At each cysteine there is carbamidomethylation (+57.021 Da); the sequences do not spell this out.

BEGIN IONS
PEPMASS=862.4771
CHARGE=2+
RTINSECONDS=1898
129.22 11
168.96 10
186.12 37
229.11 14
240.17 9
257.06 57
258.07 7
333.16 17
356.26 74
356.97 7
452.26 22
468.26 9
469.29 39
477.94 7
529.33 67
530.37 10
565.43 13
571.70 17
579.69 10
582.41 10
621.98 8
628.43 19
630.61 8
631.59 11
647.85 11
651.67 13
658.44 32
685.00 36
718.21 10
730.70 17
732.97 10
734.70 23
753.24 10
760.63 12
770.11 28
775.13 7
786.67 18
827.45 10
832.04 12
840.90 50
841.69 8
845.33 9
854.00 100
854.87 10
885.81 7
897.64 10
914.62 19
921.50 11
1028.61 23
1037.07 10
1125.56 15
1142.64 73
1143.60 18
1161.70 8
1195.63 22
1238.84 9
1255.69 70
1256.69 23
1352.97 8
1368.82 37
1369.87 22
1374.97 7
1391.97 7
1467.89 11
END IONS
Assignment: NAAVLINNQKEPVGTR
Chance of being right: 0.99
Mods: none
Precursor error: +1.1 ppm
Share of listed intensity explained: 66%
Species: Methylorubrum extorquens
Order taken from the database: N1-A2, Q9-K10, P12-V13, G14-R16
Labelled peaks: 333.16 is y3, 529.33 is y5, 658.44 is y6, 914.62 is y8, 1028.61 is y9, 1142.64 is y10, 1255.69 is y11, 628.43 is y11^2+, 1368.82 is y12, 685.00 is y12^2+, 1467.89 is y13, 734.70 is y13^2+, 770.11 is y14^2+, 186.12 is b2, 257.06 is b3, 356.26 is b4, 469.29 is b5, 582.41 is b6, 1195.63 is b11, 1391.97 is b13, 1125.56 is y10-NH3, 168.96 is b2-NH3, 240.17 is b3-NH3, 452.26 is b5-NH3, 565.43 is b6-NH3, 921.50 is b9-NH3, 1374.97 is b13-NH3, 229.11 is a3, 530.37 is y5 isotope, 1143.60 is y10 isotope, 1256.69 is y11 isotope, 1369.87 is y12 isotope

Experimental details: Sample species: Methylorubrum extorquens PA1. The sample: strain: PA1; material: bacterial cells; setting: in planta (Arabidopsis thaliana phyllosphere). Digestion was done with trypsin. The spectra come from Orbitrap Fusion, and fragmentation was by HCD. Fragments were measured at unit resolution, so match them within 0.5 m/z.